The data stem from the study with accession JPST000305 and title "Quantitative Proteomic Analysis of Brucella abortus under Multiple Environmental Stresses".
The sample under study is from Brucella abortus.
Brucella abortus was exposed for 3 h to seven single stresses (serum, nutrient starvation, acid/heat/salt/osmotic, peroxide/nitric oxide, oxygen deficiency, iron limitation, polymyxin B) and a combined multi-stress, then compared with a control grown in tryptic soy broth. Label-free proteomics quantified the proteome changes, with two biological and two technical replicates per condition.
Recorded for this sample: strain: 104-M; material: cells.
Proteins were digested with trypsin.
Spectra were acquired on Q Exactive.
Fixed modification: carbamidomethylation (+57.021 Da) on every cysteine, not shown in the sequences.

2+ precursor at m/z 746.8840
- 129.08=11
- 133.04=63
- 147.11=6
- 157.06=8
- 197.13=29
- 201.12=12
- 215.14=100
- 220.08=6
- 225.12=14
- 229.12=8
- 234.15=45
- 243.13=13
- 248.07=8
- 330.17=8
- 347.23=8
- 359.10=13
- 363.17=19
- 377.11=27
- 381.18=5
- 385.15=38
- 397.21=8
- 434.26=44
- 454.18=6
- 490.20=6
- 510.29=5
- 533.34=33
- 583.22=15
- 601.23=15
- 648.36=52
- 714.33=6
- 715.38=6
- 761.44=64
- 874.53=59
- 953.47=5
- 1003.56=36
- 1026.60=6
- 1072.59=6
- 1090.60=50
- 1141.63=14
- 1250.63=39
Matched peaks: 133.04 is imm. C(cam), 147.11 is y(1), 201.12 is internal SI, 215.14 is a(2), 220.08 is internal CS-28, 225.12 is b(2)-18, 229.12 is internal LD, 234.15 is y(2), 243.13 is b(2), 248.07 is internal CS, 330.17 is internal SEL, 347.23 is y(3), 359.10 is internal CSE-18, 377.11 is internal CSE, 385.15 is b(3)-18, 434.26 is y(4), 490.20 is b(4), 533.34 is y(5), 601.23 is b(5)-18, 648.36 is y(6), 761.44 is y(7), 874.53 is y(8), 1003.56 is y(9), 1072.59 is y(10)-18, 1090.60 is y(10), 1250.63 is y(11)
Likeliest peptide: EICSELLDVSISK
Confidence: confident
Next best: n/a
Error: +2.9 ppm | Intensity explained: 84% | Bond coverage: 11 of 12 | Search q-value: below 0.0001 | Organism: Brucella abortus | Observed mass: 1491.753 Da